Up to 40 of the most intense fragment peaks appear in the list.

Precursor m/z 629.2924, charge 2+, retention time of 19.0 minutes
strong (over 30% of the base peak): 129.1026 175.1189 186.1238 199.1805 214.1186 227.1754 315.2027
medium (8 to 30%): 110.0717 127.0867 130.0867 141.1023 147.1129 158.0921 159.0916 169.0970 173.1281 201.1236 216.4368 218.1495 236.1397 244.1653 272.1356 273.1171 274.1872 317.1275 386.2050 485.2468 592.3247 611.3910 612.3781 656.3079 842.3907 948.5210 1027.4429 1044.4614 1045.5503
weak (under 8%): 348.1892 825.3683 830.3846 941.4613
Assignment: NVCVWGNHSNK (high)
Molecular formula: C53H80N18O16S | Precursor error: -1.4 ppm | Backbone bonds with an ion: 7 of 10 | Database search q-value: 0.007 | Residues the ladder does not order: N1-V2, G6-N7, S9-N10
Assigned peaks: immonium H 110.0717 | y1-H2O 129.1026 | y1-NH3 130.0867 | y1 147.1129 | immonium W 159.0916 | a2 186.1238 | b2 214.1186 | b3 317.1275 | y3 348.1892 | y4 485.2468 | y6 656.3079 | y7-NH3 825.3683 | y7 842.3907 | y8 941.4613 | y9-NH3 1027.4429 | y9 1044.4614

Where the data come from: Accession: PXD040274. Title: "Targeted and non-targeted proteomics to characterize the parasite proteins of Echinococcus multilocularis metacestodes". The origin of the sample is Echinococcus multilocularis. Sample conditions: material: metacestode vesicle tissue; method: nanoLC C18, Q Exactive, data-dependent label-free. Protease: trypsin. Peptides were fragmented with HCD.